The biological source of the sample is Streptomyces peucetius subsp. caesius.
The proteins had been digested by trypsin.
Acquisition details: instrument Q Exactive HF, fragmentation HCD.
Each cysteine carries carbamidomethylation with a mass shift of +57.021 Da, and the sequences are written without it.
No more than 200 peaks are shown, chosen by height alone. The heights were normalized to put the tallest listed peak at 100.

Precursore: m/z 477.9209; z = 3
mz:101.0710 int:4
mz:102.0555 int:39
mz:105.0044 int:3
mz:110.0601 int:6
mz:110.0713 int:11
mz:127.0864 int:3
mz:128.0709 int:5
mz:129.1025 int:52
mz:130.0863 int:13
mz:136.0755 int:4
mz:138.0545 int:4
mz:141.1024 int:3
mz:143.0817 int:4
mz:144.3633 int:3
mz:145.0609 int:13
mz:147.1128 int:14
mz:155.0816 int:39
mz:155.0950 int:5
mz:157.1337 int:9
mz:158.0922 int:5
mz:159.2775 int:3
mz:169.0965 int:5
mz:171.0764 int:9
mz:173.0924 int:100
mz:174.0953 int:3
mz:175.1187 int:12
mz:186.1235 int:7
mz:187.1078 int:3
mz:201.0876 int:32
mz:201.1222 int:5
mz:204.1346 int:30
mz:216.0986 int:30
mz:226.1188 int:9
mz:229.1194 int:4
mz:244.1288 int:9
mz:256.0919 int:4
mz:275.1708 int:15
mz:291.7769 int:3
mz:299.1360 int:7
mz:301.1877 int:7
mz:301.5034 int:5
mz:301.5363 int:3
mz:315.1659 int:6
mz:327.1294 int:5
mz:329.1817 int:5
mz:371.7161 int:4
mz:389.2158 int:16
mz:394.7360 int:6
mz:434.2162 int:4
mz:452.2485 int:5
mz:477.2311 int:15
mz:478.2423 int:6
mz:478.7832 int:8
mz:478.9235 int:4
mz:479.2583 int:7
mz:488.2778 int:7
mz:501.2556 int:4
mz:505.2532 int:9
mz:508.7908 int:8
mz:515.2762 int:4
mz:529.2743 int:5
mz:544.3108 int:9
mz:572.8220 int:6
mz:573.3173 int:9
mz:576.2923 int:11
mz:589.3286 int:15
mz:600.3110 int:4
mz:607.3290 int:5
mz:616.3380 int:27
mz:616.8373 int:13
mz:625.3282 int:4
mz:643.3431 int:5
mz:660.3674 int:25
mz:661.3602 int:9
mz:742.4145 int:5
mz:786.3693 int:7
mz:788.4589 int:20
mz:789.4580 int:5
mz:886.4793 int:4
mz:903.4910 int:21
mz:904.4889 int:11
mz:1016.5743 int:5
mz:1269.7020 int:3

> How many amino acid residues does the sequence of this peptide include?
Its length is 15 residues.

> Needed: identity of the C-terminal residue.
K, lysine.

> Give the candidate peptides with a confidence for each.
* AESGAIDKATVNAGK, almost certain, 99%

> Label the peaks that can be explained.
102.0555 -> immonium E, 129.1025 -> y1-H2O, 130.0863 -> y1-NH3, 145.0609 -> int. SG, 147.1128 -> y1, 173.0924 -> a2, 174.0953 -> a2 13C, 186.1235 -> y2-H2O, 187.1078 -> y2-NH3, 201.0876 -> b2, 201.1222 -> int. TV, 204.1346 -> y2, 216.0986 -> int. SGA, 229.1194 -> int. ID, 244.1288 -> int. DK, 275.1708 -> y3, 301.1877 -> int. KAT, 315.1659 -> int. DKA, 327.1294 -> b4-H2O, 329.1817 -> int. SGAI, 389.2158 -> y4, 394.7360 -> y8^2, 452.2485 -> y9^2, 488.2778 -> y5, 508.7908 -> y10^2, 544.3108 -> y11^2, 572.8220 -> y12^2, 589.3286 -> y6, 607.3290 -> y13-H2O^2, 616.3380 -> y13^2, 616.8373 -> y13^2 13C, 643.3431 -> y7-NH3, 660.3674 -> y7, 788.4589 -> y8, 789.4580 -> y8 13C, 903.4910 -> y9, 904.4889 -> y9 13C, 1016.5743 -> y10

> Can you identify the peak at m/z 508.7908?
Peak m/z 508.7908 -> y10^2: the last 10 residues (IDKATVNAGK), charge 2+.

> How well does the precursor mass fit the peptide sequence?
The m/z should be 477.9195 in theory, so the error is +3.0 ppm.

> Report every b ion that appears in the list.
b2.

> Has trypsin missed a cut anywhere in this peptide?
Yes: after K8 (1 in all).